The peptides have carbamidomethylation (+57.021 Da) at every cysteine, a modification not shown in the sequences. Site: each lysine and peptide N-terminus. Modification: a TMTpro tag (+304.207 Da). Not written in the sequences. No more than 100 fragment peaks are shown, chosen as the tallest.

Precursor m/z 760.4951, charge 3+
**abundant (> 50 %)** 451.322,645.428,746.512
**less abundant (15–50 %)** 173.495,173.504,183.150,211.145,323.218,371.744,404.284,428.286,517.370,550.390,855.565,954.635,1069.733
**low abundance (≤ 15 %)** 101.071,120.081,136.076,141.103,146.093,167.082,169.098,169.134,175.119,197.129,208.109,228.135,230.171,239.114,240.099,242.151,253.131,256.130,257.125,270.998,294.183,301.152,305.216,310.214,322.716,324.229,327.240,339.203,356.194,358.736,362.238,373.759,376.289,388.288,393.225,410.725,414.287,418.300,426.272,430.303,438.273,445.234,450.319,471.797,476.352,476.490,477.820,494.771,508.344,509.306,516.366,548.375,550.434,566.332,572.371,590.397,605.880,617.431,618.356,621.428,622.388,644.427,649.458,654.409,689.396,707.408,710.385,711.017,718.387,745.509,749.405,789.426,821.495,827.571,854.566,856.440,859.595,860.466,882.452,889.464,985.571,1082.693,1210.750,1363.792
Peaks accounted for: y1 +K 451.322, y2 +V 550.390, y3 +V 649.458, y4 +P 746.512, y4^2 373.759, y5 +L 859.595, y5^2 430.303, y7 +PI 1069.733, b1 +V 404.284, b2 +I 517.370, b3 +Q 645.428, b5 +PL 855.565, b6 +V 954.635, b7 +Q 1082.693, b8 +Q 1210.750, a1 376.289, a3 617.431, a5 827.571, internal-PV-CO 169.134, internal-PL-CO 183.150, internal-PV 197.129, internal-PL 211.145, internal-VQ 228.135, internal-IQ 242.151, internal-QQ 257.125, internal-PLV 310.214, internal-PIL 324.229, internal-IQP 339.203, internal-VQQ 356.194, internal-QPLV 438.273, internal-PLVQQ 566.332, Imm-Q 101.071, intact tag 305.216
Top candidate: VIQPLVQQPILPVVK [very high]
Precursor error: -0.1 ppm
Matched intensity: 59%
Cleavages seen: 12 of 14
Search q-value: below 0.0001
Protein: RNA-binding protein 26 (Rbm26, Q6NZN0)
Taxon: Mus musculus
Observed mass: 2278.463 Da

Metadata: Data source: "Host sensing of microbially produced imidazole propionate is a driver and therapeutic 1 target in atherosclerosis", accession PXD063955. Organism(s): Mus musculus. The protease used was trypsin. Fragmentation: HCD; instrument: Orbitrap Fusion.